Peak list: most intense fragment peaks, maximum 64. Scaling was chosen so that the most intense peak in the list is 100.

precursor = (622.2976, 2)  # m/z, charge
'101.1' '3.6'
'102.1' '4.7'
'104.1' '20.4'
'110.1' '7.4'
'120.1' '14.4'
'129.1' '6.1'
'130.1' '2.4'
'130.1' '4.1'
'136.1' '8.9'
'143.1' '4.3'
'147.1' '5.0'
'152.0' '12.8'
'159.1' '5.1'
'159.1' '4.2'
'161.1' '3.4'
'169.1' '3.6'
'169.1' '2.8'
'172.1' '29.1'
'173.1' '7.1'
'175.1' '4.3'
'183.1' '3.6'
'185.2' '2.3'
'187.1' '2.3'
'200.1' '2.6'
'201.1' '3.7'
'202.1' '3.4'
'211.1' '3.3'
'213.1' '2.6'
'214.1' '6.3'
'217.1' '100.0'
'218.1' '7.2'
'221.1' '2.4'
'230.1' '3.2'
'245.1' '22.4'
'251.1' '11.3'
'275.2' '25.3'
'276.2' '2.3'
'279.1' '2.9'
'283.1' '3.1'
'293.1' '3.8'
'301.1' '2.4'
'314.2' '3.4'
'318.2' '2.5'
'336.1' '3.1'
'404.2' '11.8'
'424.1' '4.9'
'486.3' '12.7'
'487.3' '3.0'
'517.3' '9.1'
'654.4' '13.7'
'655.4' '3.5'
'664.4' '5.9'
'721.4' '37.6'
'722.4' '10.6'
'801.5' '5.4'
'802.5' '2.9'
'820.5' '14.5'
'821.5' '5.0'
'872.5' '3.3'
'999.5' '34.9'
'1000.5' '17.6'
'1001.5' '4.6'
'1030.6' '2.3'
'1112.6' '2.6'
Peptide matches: no confident match
Precursor neutral mass: 1242.581 Da

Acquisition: The sample originates from Oryza sativa. Experimental condition: strain: Zhonghua 11 (japonica); material: seedlings; extract: anti-FLAG immunoprecipitation, in-gel trypsin digest. The instrument in this experiment was LTQ Orbitrap Velos. Fragment m/z values are accurate only to about 0.5.